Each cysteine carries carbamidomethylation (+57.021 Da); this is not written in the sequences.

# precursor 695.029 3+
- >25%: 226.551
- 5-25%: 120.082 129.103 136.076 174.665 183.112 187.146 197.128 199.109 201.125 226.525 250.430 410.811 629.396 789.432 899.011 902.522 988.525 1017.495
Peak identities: 789.432 is y6, 136.076 is immonium Y, 629.396 is y5, 902.522 is y7
Putative peptide: IYHPNINANGSICLDILR
How sure: 0.60

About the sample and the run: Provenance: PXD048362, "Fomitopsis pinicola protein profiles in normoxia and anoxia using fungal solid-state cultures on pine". Species: Fomitopsis pinicola. Cleaved with trypsin. Tandem mass spectra were obtained on Orbitrap Exploris 480.